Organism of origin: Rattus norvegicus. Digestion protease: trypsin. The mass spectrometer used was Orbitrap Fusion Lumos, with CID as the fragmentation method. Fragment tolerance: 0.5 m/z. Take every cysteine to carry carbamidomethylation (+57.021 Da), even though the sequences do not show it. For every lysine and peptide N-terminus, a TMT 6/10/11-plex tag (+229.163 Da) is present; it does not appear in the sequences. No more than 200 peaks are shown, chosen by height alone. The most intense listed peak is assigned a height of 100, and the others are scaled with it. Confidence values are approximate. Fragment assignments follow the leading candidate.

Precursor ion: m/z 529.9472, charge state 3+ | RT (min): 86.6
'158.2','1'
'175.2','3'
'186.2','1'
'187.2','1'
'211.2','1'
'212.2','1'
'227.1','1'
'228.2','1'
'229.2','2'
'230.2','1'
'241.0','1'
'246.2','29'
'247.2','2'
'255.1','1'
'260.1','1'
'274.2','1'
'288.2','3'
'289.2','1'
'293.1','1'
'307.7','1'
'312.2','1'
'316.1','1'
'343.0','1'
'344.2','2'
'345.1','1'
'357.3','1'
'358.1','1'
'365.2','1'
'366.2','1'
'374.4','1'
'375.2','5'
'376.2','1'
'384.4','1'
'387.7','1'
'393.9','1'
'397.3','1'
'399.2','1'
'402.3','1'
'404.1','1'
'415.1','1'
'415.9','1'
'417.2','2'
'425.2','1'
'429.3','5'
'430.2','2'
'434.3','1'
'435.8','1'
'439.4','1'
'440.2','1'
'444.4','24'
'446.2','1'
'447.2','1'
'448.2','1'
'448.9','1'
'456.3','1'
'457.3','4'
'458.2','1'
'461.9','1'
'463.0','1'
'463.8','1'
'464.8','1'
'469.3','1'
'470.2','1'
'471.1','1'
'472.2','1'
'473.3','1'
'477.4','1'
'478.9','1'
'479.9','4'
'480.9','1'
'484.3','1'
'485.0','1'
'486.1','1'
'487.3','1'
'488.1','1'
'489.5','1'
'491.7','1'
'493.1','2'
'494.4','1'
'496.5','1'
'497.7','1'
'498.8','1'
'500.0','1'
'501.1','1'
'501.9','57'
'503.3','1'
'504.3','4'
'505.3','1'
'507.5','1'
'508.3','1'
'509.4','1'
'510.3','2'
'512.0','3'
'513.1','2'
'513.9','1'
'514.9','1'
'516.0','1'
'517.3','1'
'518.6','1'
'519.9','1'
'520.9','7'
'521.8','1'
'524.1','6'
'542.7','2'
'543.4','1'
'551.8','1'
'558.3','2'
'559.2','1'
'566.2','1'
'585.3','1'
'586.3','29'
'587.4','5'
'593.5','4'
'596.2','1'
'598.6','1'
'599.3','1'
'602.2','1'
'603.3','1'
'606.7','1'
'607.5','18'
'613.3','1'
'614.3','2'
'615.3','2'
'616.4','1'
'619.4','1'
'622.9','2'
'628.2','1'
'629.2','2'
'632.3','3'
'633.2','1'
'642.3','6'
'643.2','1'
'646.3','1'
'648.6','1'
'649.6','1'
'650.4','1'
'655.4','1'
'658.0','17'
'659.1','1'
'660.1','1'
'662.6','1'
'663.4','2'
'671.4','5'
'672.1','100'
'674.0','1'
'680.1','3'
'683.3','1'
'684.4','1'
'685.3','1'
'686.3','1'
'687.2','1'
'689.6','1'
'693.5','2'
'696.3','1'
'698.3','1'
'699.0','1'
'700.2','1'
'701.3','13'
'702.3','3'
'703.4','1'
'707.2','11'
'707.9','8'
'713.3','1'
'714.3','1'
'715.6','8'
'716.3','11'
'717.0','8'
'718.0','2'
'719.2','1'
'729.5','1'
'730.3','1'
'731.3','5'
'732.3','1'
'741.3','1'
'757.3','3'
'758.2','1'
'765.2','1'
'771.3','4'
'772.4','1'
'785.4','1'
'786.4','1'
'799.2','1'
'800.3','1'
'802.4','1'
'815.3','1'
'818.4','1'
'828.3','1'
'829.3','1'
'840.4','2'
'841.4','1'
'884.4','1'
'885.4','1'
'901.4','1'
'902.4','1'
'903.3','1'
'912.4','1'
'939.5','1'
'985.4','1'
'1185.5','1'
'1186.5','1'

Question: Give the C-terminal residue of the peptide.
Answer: Arginine, symbol R.

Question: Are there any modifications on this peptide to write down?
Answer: No reportable modification.

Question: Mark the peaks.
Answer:
y_1 +R 175.2
y_2 +A 246.2
y_3 +E 375.2
y_4 +E 504.3
y_5 +Q 632.3
y_6 +V 731.3
y_7++ +R 444.4
y_8++ +D 501.9
y_10++ +IE 622.9
b_2 +NI 457.3
b_3 +E 586.3
b_4 +D 701.3
b_8++ 607.5
b_9++ +E 672.1
b_10++ +A 707.2
precursor-H2O+++ 524.1
y_3 isotope 376.2
b_2 isotope 458.2
y_4 isotope 505.3
b_3 isotope 587.4
y_5 isotope 633.2
b_4 isotope 702.3
y_6 isotope 732.3

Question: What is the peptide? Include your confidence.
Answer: NIEDRVQEEAR
Certainty: 99%

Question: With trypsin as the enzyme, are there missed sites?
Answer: 1, namely after R5.

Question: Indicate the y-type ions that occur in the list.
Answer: y1, y2, y3, y4, y5, y6, y7, y8 and y10.